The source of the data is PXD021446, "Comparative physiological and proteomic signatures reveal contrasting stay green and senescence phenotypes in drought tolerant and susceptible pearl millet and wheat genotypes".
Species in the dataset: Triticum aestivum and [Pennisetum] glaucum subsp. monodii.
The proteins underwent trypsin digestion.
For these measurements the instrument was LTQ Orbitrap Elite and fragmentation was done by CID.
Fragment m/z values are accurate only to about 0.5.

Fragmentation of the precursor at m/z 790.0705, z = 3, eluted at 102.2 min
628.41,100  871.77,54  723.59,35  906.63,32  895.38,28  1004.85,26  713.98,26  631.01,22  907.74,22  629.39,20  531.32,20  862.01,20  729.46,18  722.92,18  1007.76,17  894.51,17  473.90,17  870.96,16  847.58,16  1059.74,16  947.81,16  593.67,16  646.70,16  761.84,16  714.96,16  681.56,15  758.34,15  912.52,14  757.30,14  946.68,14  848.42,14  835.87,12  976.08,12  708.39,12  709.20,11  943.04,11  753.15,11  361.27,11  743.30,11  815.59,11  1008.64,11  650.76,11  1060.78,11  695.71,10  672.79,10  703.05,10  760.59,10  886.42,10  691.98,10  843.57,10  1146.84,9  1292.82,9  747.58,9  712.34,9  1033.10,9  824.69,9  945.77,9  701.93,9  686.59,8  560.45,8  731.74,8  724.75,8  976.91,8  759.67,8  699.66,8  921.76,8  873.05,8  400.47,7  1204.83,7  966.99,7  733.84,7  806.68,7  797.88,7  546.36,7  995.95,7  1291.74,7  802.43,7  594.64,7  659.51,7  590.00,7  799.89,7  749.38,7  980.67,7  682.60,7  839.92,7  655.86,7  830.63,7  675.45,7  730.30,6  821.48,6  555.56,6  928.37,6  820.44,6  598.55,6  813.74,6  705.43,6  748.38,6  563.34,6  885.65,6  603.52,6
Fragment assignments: 361.27 [y3 +ADR], 531.32 [y5 +GI], 628.41 [y6 +P], 906.63 [y8 +MF], 1007.76 [y9 +T], 712.34 [y14(2+)], 761.84 [y15(2+) +V], 400.47 [b3 +K[Carbamyl]DL], 563.34 [b4 +Y], 847.58 [b7 +GNI], 946.68 [b8 +V], 473.90 [b8(2+)], 1059.74 [b9 +L], 1146.84 [b10 +S], 631.01 [b12(2+) +GG], 681.56 [b13(2+) +T], 1004.85 [b19(2+)], 1291.74 [y13-18], 546.36 [b4-17], 830.63 [b7-17], 629.39 [y6 isotope], 907.74 [y8 isotope], 1008.64 [y9 isotope], 1060.78 [b9 isotope]
What it could be:
- K[Carbamyl]DLYGNIVLSGGTTMFPGIADR: likely, 70%
- [Carbamyl]-KDLYGNIVLSGGTTMFPGIADR: long shot, 15%
Localization is not certain.
Measured neutral mass: 2367.190 Da